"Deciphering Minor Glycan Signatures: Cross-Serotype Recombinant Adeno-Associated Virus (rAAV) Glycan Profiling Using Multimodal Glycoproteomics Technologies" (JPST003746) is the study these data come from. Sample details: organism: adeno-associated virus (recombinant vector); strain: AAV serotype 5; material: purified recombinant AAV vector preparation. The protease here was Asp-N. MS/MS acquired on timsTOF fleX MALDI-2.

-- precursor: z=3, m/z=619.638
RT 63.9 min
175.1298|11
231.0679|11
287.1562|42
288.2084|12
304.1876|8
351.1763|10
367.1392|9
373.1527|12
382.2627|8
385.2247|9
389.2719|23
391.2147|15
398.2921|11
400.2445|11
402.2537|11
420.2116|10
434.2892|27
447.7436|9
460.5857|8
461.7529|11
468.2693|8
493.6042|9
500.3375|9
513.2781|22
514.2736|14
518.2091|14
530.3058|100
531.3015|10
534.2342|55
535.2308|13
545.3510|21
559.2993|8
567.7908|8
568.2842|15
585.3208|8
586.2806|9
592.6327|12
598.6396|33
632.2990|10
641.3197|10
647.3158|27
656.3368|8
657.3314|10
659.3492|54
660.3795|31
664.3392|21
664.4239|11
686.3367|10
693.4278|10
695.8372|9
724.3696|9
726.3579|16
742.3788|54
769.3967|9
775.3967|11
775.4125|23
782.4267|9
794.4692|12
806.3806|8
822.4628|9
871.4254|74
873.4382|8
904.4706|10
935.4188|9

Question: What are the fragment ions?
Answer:
288.2084: y2 +LR
402.2537: y3 +N
530.3058: y4 +Q
659.3492: y5 +E
806.3806: y6 +M[Oxidation]
935.4188: y7 +E
871.4254: y13++
534.2342: b4
647.3158: b5 +I
775.4125: b6 +K
385.2247: y3-NH3
513.2781: y4-NH3
904.4706: b7-H2O

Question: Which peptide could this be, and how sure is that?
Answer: DDFRIKFEM[Oxidation]EQNLR (99%)

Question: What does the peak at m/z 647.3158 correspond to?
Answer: The ion observed at m/z 647.3158 is b5. It represents the first 5 residues (DDFRI), charge 1+.

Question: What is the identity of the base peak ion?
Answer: m/z 530.3058 is due to y4, that is, the last 4 residues (QNLR), charge 1+.

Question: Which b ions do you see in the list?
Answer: b4, b5 and b6.

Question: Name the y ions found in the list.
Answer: y2, y3, y4, y5, y6, y7 and y13.